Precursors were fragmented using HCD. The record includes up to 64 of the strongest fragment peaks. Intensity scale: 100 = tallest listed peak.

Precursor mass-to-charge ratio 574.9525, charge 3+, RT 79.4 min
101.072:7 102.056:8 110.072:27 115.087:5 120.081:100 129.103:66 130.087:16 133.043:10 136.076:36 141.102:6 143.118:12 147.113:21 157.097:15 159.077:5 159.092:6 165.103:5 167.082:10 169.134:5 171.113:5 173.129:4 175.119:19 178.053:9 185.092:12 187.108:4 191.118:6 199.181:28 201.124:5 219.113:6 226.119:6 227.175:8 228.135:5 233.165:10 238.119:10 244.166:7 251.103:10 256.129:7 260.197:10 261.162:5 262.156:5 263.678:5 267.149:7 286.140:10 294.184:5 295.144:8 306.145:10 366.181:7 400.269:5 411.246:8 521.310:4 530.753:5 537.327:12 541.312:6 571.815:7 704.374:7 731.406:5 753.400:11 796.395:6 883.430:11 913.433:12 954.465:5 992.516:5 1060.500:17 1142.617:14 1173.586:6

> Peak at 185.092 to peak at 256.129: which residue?
A residue mass of 71.037, that of alanine (A), matches the observed gap of 71.037.

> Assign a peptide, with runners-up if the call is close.
PSAFFLFC(+57.02)SEHRPK (0.99)

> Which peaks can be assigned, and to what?
120.081 Imm-F, 129.103 y1-H2O, 110.072 Imm-H, 147.113 y1, 1060.500 y8, 130.087 y1-NH3, 157.097 a2, 913.433 y7, 537.327 y4, 185.092 b2, 753.400 y6, 167.082 b2-H2O, 306.145 SAF internal, 238.119 b3-H2O, 233.165 FL-CO internal, 133.043 Imm-C(cam), 295.144 FF internal, 102.056 Imm-E, 244.166 y2, 366.181 AFF internal, 267.149 FF-CO internal, 256.129 b3, 1173.586 y9, 191.118 AF-CO internal, 219.113 AF internal, 159.077 SA internal, 530.753 y8++, 400.269 y3, 228.135 a3, 261.162 FL internal

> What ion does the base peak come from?
m/z 120.081 is Imm-F: the immonium ion of phenylalanine.